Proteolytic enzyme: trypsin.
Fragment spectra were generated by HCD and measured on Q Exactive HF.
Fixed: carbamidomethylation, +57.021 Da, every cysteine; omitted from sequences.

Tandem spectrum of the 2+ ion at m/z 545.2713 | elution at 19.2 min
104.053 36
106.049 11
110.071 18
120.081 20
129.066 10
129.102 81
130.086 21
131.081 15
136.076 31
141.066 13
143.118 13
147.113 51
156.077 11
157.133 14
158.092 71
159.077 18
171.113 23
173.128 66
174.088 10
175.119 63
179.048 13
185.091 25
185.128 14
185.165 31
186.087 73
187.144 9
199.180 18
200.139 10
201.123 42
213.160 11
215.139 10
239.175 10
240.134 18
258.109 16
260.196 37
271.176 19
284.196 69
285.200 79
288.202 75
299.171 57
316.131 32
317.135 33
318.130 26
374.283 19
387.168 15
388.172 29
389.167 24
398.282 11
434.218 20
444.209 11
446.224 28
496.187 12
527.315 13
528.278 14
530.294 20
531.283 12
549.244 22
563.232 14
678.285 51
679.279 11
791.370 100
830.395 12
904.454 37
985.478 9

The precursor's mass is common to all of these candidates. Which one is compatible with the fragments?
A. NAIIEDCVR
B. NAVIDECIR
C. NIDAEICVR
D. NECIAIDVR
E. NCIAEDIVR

NAIIEDCVR, listed as A. The number of matched b and y ions is 8 for A, 4 for B, 2 for C, 1 for D and 2 for E.

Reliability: almost certain, 99%
Fragment annotation: 175.119 y1, 434.218 y3, 549.244 y4, 678.285 y5, 791.370 y6, 904.454 y7, 186.087 b2, 299.171 b3, 158.092 a2, 271.176 a3